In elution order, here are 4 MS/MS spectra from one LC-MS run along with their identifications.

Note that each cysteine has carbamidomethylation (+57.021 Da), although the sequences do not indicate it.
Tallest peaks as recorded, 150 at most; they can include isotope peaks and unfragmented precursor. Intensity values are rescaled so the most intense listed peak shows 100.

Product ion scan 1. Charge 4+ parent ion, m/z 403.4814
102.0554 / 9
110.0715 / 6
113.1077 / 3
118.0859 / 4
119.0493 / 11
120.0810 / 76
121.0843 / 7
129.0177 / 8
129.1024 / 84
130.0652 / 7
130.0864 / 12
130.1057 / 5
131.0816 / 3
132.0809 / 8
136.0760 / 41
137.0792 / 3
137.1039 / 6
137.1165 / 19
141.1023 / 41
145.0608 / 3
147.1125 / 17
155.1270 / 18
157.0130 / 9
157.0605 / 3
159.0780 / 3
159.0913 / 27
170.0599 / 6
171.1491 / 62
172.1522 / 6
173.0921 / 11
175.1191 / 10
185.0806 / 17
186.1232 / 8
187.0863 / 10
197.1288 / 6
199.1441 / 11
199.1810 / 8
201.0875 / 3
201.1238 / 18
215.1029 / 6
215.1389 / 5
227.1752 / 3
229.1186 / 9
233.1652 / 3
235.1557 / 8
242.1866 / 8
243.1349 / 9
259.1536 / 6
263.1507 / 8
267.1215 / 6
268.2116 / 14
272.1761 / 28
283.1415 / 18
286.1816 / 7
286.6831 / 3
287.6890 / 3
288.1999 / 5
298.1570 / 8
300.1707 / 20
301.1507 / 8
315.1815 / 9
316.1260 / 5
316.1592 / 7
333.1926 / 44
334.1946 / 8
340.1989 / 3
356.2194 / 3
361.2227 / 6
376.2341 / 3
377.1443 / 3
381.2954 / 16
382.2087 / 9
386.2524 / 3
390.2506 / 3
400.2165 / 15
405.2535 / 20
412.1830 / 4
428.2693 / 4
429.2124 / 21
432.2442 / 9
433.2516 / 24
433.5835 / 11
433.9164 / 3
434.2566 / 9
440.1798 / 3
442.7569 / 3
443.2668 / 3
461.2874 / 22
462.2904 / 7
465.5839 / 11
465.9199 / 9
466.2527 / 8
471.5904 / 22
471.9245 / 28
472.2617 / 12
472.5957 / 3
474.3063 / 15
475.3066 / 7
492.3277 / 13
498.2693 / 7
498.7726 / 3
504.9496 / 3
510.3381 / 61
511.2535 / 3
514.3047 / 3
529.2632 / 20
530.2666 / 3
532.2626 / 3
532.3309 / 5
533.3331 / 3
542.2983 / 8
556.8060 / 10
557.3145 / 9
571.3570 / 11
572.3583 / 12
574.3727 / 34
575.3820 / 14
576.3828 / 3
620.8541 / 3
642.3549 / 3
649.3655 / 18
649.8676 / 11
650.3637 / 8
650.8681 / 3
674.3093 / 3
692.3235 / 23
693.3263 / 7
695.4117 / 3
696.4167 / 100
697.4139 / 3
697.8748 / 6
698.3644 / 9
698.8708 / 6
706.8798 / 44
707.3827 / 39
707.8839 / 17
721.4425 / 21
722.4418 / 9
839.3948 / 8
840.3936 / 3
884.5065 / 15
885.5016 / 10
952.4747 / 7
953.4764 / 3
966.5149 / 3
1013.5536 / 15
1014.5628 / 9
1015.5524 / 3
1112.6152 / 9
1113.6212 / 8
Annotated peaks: y1-H2O = 129.10; F immonium = 120.08; a2 = 171.15; y2 = 333.19; y11(2+) = 706.88; Y immonium = 136.08; y11(2+)+i = 707.38; y4 = 574.37; y11(3+)+i = 471.92; W immonium = 159.09; y10(3+) = 433.25; y3 = 461.29; y11(3+) = 471.59; y5 = 721.44; y10(2+) = 649.37; y11(2+)+2i = 707.88; y1 = 147.11; VN[Deamidated]GK internal = 400.22; y7 = 1013.55; y6 = 884.51; y1-NH3 = 130.09; y11(3+)+2i = 472.26; b2 = 199.14; y10(3+)+i = 433.58; y10(2+)+i = 649.87; y8(2+) = 556.81; y2-H2O = 315.18; E immonium = 102.06; y8 = 1112.62; y5+i = 722.44; y11-NH3(2+) = 698.36; y7+i = 1014.56; y10(2+)+2i = 650.36; y8+i = 1113.62; N[Deamidated]GK internal = 301.15; y2+i = 334.19; a3 = 286.18; F immonium+i = 121.08; y3+i = 462.29; y7-H2O(2+) = 498.27; y5(2+) = 361.22; y11-NH3(2+)+i = 698.87; y11-H2O(2+) = 697.87; a2+i = 172.15; y1-H2O+i = 130.11; y10(3+)+2i = 433.92; EYF internal = 440.18; y4(2+) = 287.69; y10(2+)+3i = 650.87; y9(2+) = 620.85; y6(2+) = 442.76; Y immonium+i = 137.08; y11(3+)+3i = 472.60; y7-H2O(2+)+i = 498.77
Call: VVN[Deamidated]GKVEYFLKWK (99%)
Modified residues: deamidation on N3; Measured neutral mass: 1609.896 Da; Order taken from the database: none

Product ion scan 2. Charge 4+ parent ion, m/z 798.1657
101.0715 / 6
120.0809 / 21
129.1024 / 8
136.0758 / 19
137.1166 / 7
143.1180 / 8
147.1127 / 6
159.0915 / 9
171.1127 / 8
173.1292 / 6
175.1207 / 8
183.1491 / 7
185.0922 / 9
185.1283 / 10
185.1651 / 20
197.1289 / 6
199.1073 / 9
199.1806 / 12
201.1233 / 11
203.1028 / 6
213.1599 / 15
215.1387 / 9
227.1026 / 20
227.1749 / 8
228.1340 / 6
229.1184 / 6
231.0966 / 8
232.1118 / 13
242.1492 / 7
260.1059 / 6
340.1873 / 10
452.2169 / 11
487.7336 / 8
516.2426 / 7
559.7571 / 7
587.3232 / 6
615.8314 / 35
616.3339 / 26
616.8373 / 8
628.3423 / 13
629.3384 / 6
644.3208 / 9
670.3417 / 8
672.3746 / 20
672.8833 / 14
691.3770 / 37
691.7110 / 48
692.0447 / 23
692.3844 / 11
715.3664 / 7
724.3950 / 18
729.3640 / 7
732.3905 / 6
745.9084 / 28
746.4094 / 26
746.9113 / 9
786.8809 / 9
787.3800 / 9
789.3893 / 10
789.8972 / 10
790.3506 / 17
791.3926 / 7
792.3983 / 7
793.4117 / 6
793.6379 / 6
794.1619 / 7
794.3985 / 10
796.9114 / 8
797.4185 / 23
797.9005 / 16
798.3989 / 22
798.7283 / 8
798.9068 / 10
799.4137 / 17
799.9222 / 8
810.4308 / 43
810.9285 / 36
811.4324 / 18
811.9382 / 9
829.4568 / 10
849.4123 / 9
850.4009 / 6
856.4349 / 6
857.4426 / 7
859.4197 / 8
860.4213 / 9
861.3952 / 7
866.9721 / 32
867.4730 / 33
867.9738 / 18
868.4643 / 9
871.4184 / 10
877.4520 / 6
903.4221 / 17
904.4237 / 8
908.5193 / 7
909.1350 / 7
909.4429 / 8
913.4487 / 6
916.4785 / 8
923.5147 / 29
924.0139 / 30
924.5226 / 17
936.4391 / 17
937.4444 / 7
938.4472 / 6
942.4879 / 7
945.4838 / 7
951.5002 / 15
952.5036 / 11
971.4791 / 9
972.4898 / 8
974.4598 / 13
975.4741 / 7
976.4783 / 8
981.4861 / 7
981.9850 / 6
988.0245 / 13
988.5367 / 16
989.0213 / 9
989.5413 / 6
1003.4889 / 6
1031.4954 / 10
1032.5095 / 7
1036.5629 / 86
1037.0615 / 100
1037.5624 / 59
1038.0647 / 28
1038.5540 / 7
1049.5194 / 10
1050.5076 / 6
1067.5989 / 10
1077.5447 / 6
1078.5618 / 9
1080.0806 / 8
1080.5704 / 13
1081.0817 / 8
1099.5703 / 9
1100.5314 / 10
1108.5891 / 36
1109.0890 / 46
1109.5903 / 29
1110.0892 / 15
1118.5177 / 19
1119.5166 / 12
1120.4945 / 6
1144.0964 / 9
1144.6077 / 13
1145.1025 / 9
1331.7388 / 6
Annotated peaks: y20(2+)+i = 1037.06; y20(2+) = 1036.56; y20(2+)+2i = 1037.56; y20(3+)+i = 691.71; y22(2+)+i = 1109.09; y16(2+) = 810.43; y20(3+) = 691.38; y22(2+) = 1108.59; y16(2+)+i = 810.93; y13(2+) = 615.83; y17(2+)+i = 867.47; y17(2+) = 866.97; y18(2+)+i = 924.01; y22(2+)+2i = 1109.59; y18(2+) = 923.51; y15(2+) = 745.91; y20(2+)+3i = 1038.06; y15(2+)+i = 746.41; y13(2+)+i = 616.33; y20(3+)+2i = 692.04; F immonium = 120.08; y14(2+) = 672.37; PE internal = 227.10; b11 = 1118.52; y17(2+)+2i = 867.97; y16(2+)+2i = 811.43; y18(2+)+2i = 924.52; b7 = 790.35; b8 = 903.42; y22(2+)+3i = 1110.09; a2 = 232.11; y23(2+)+i = 1144.61; y19(2+) = 988.02; b9 = 974.46; b11+i = 1119.52; LL-CO internal = 199.18; y20(3+)+3i = 692.38; b8(2+) = 452.22; PEL internal = 340.19; LA internal = 185.13; b10 = 1031.50; y9 = 829.46; y23(2+) = 1144.10; y15(2+)+2i = 746.91; b18-H2O(2+) = 971.48; y23(2+)+2i = 1145.10; y22-H2O(2+) = 1099.57; y16(2+)+3i = 811.94; LT internal = 215.14; SP internal = 185.09; PE-CO internal = 199.11; LG internal = 171.11; y1 = 175.12; y10 = 916.48; LG-CO internal = 143.12; y13(2+)+2i = 616.84; y21(2+) = 1080.08; LL internal = 227.17; b8+i = 904.42; b9(2+) = 487.73; b10(2+) = 516.24; y8-NH3 = 715.37; LAG internal = 242.15; b14(2+) = 729.36; b11(2+) = 559.76; y12(2+) = 587.32; y8 = 732.39; a10 = 1003.49; b16(2+) = 850.40; LT-H2O internal = 197.13; b2 = 260.11; b4-H2O(2+) = 229.12; b20-H2O(2+) = 1050.51
Call: CVSKDAELAGSPELLEFLGTRSPGAAGLTSR (99%)
Modified residues: only the fixed ones; Measured neutral mass: 3188.634 Da; Order taken from the database: C1-V2, S3-E7, T20-R21, G24-S30

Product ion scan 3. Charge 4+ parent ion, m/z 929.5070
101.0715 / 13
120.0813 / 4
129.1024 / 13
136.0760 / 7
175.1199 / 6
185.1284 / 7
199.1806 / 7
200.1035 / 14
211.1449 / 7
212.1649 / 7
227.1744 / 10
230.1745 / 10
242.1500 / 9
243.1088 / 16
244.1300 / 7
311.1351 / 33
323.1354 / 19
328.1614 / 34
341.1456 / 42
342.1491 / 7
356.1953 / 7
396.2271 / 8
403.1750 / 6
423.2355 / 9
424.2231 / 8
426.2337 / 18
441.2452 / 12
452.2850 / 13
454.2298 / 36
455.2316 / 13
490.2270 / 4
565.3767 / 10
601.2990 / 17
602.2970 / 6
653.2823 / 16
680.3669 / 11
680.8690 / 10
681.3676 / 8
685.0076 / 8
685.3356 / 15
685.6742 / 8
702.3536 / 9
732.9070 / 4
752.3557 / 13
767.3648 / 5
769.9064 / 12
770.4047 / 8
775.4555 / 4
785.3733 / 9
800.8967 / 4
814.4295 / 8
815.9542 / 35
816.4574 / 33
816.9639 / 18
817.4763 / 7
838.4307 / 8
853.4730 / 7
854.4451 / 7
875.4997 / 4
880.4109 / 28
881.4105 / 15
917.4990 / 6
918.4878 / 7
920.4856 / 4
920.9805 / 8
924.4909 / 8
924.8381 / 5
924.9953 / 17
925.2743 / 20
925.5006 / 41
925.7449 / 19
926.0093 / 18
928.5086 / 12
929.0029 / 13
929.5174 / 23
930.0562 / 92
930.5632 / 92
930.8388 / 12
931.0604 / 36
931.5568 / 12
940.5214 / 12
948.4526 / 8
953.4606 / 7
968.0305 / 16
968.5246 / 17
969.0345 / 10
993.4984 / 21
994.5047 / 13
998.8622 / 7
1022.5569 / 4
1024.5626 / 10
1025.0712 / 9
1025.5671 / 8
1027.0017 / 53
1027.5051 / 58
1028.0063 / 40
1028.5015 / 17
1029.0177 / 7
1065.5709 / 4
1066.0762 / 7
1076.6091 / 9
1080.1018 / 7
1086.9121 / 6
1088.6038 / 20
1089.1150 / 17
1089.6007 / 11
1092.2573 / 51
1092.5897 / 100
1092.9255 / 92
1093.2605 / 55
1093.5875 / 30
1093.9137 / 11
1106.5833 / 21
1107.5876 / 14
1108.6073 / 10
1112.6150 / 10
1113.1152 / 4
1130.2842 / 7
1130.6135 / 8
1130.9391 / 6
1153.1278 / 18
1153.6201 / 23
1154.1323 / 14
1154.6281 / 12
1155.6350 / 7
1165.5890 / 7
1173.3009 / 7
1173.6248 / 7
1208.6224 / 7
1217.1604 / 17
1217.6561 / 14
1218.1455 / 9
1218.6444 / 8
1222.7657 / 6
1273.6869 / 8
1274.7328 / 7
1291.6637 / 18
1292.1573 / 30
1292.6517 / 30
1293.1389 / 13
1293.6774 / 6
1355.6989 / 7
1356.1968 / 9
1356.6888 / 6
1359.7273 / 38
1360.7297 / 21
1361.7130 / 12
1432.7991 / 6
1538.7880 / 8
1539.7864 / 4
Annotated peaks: y31(3+)+i = 1092.59; y31(3+)+2i = 1092.93; y19(2+)+i = 1027.51; y31(3+)+3i = 1093.26; y19(2+) = 1027.00; y31(3+) = 1092.26; y19(2+)+2i = 1028.01; b3 = 328.16; b3-NH3 = 311.14; y24(2+)+i = 1292.16; y24(2+)+2i = 1292.65; y24(2+) = 1291.66; parent-H2O(4+) = 925.00; y19(2+)+3i = 1028.50; y19(3+)+i = 685.34; b2 = 200.10; QIPL internal = 452.29; a1 = 101.07; b4 = 441.25; y14(2+) = 769.91; b29(3+) = 1024.56; PLAAVI internal = 565.38; b4-H2O = 423.24; AAV internal = 242.15; y25(2+)+i = 1356.20; b4-NH3 = 424.22; y19(3+)+2i = 685.67; y14(2+)+i = 770.40; y14 = 1538.79; y8 = 838.43; y19(3+) = 685.01; y9 = 953.46; y11 = 1165.59; y25(2+) = 1355.70; Y immonium = 136.08; b21-H2O(2+) = 1080.10; y25(2+)+2i = 1356.69; y1 = 175.12; F immonium = 120.08; b9-NH3 = 875.50; y14+i = 1539.79; b15(2+) = 775.46
Call: QAQIPLAAVIKPFATIPSNESPLYLVN[Deamidated]HGESGPVR (90%)
Modified residues: deamidation on N27; Measured neutral mass: 3713.999 Da; Order taken from the database: Q1-A2, P5-I10, P12-T15, P17-S21, P22-Y24, L25-V26, H28-G29, E30-V34

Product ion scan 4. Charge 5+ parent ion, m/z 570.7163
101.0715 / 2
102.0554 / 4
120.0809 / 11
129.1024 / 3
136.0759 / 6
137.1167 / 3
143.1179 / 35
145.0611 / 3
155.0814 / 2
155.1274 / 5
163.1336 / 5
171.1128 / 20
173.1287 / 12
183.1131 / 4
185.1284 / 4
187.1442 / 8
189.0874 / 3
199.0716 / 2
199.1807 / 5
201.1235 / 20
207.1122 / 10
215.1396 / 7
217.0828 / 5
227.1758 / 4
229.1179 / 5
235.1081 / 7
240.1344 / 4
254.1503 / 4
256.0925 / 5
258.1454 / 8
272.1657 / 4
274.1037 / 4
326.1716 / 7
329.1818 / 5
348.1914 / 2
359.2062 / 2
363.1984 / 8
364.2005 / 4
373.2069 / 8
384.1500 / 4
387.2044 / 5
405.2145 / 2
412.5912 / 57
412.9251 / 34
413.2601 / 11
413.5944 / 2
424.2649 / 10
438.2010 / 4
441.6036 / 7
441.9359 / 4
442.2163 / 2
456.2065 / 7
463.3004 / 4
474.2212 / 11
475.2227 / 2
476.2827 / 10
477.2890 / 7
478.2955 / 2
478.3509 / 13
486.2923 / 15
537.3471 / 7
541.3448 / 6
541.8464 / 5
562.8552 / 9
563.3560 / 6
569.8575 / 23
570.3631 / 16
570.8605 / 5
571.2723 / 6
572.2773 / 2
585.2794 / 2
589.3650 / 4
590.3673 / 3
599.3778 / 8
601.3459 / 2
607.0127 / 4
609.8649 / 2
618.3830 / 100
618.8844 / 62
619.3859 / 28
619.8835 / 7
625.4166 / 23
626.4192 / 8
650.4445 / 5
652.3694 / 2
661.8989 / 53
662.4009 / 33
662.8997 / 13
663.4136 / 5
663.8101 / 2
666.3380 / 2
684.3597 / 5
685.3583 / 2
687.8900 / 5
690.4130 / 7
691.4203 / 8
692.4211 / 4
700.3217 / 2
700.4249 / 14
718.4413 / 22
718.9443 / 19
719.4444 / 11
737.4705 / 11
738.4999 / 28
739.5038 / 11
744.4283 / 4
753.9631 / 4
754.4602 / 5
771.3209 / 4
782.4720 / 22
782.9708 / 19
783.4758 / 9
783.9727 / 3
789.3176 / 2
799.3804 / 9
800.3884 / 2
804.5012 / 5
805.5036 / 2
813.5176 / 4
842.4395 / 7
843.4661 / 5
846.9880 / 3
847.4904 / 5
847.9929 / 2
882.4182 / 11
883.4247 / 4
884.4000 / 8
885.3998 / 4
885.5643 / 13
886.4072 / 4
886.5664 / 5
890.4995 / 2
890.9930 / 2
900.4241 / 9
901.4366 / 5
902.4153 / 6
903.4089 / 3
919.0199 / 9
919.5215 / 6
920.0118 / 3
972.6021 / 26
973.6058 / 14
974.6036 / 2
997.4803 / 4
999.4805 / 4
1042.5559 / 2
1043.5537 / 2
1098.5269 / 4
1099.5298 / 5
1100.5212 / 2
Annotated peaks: y12(2+) = 618.38; y12(2+)+i = 618.88; y12(3+) = 412.59; y13(2+) = 661.90; LG-CO internal = 143.12; y12(3+)+i = 412.93; y13(2+)+i = 662.40; y12(2+)+2i = 619.39; y14(2+) = 718.44; y16(2+) = 782.47; LG internal = 171.11; b2 = 201.12; y14(2+)+i = 718.94; y16(2+)+i = 782.97; y13(2+)+2i = 662.90; a2 = 173.13; y12(3+)+2i = 413.26; b9-H2O = 882.42; y14(2+)+2i = 719.44; b5 = 474.22; b9 = 900.42; y19(2+) = 919.02; b8 = 799.38; y16(2+)+2i = 783.48; LGS internal = 258.15; TL-CO internal = 187.14; y13(3+) = 441.60; y12(2+)+3i = 619.88; DPL internal = 326.17; b5-H2O = 456.21; TL internal = 215.14; y10(2+) = 541.34; y19(2+)+i = 919.52; DT internal = 217.08; ASD-H2O internal = 256.09; y10(2+)+i = 541.85; LD internal = 229.12; LL-CO internal = 199.18; b7 = 684.36; y17(2+)+i = 847.49; GALS internal = 329.18; y15(2+)+i = 754.46; y15(2+) = 753.96; LGS-H2O internal = 240.13; b2-H2O = 183.11; b3 = 272.17; AL internal = 185.13; b3-H2O = 254.15; E immonium = 102.06; ASD internal = 274.10; LL internal = 227.18; y8(2+) = 463.30; y13(3+)+i = 441.94; b9-H2O+i = 883.42; y17(2+) = 846.99; y16(2+)+3i = 783.97; DT-CO internal = 189.09; GS internal = 145.06; y12(3+)+3i = 413.59; b7+i = 685.36; b5+i = 475.22; PG internal = 155.08; y12-NH3(2+) = 609.86; b7-H2O = 666.34; y17(2+)+2i = 847.99; y18(2+) = 890.50; DT-H2O internal = 199.07; b8+i = 800.39
Call: VTASDPLDTLGSEGALSPGGVASLLRLPR (99%)
Modified residues: none; Measured neutral mass: 2848.545 Da; Order taken from the database: V1-T2, S4-D5, P6-L7, P18-G19, G20-V21, A22-R29

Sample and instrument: Sample from Homo sapiens. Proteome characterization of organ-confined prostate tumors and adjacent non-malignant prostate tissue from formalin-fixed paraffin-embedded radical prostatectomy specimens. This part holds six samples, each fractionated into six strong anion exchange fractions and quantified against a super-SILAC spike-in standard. The sample: material: prostate tissue, FFPE radical prostatectomy; extract: whole cell protein extract, FASP digest; method: super-SILAC spike-in, SAX fractionation, Q Exactive. Digestion was done with trypsin. Note that fragmentation was by HCD.